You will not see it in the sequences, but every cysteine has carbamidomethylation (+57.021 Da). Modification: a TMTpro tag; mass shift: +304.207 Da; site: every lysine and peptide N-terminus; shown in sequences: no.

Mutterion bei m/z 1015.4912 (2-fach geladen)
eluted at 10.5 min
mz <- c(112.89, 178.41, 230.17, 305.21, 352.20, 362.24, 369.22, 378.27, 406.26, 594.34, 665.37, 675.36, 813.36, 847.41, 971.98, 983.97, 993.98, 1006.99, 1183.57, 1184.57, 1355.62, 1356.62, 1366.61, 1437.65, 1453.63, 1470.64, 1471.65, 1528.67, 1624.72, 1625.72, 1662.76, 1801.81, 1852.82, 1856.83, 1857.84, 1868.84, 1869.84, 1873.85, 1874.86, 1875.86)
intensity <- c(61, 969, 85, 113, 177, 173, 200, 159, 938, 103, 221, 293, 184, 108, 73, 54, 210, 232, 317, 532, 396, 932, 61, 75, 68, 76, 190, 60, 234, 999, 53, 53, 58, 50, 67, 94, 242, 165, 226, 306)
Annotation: y3 +PPR (369.22), y5 +PQ (594.34), y6 +A (665.37), y12 (1183.57), y14 +GD (1355.62), y15 +N(+0.98) (1470.64), y17 +PG (1624.72), b1 +T (406.26), b4 +PGN(+0.98) (675.36), b6 +GD (847.41), y3-NH3 (352.20), a1 (378.27), prec-NH3 2+ (1006.99), cleaved tag (305.21)
Putative peptide: TPGN(+0.98)GDGGSTSEAPQPPR
ID confidence: strong, 90%
Not ruled out: none
Theoretical neutral mass: 2028.9673 Da | Precursor error: +0.3 ppm | Matched intensity: 37% | Bonds covered: 7 of 17 | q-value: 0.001 | Taxon: Homo sapiens | Neutral mass: 2028.968 Da | Residues whose order the peaks leave open: P2-G3, G5-D6, G7-E12, P14-Q15, P16-R18

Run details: The sample was taken from Homo sapiens. Sample details: strain: HCT116; material: cell lysate; extract: soluble fraction after 48-58 °C heat gradient; multiplexed treatments: water control, O-acetyl-ADP-ribose, ADP-ribose, nicotinamide, NAD, AMP (1 mM each). Peptides were produced with trypsin as the protease. The spectra come from Orbitrap Fusion Lumos, and fragmentation was by HCD.